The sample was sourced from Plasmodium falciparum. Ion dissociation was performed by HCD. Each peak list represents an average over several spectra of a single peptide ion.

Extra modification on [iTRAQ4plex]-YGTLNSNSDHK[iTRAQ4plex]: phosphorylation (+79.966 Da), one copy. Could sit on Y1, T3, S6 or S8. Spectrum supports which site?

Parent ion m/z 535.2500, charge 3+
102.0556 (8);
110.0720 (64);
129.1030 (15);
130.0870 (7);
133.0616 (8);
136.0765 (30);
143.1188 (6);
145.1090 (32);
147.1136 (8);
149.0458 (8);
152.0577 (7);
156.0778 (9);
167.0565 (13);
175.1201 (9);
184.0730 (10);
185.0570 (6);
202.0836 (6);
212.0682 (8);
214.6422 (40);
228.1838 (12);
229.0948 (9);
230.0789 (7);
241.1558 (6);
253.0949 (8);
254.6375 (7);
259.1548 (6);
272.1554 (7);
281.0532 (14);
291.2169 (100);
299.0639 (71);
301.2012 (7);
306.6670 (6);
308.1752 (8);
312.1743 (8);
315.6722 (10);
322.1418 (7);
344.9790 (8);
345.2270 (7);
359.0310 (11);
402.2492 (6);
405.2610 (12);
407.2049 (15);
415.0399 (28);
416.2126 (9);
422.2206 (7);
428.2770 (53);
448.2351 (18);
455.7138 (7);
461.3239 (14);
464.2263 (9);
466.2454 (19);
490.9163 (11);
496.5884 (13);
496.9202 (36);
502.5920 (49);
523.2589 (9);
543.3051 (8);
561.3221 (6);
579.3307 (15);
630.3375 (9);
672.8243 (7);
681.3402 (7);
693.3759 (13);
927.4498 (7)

S6 is the site: [iTRAQ4plex]-YGTLNS[Phospho]NSDHK[iTRAQ4plex]. A modification at S6 accounts for y_4++ at 315.6722 and y_4+ at 630.3375, whereas one at S8 does not. The observation of b_3+ at 466.2454, b_4+ at 579.3307 and b_5+ at 693.3759 is consistent with S6 and inconsistent with T3. It is S6, and not Y1, that fits b_3+ at 466.2454, b_4+ at 579.3307 and b_5+ at 693.3759.

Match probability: 95%
Peaks accounted for: 291.2169 (y_1+) | 428.2770 (y_2+) | 214.6422 (y_2++) | 543.3051 (y_3+) | 272.1554 (y_3++) | 630.3375 (y_4+) | 315.6722 (y_4++) | 308.1752 (b_1+) | 466.2454 (b_3+) | 579.3307 (b_4+) | 693.3759 (b_5+) | 306.6670 (y_4-H2O++) | 407.2049 (y_6-H3PO4++) | 927.4498 (y_7-H3PO4+) | 464.2263 (y_7-H3PO4++) | 448.2351 (b_3-H2O+) | 561.3221 (b_4-H2O+) | 502.5920 (prec-H3PO4+++) | 184.0730 (internal NS-H2O) | 202.0836 (internal NS) | 253.0949 (internal DH) | 110.0720 (immonium H) | 136.0765 (immonium Y) | 145.1090 (whole tag)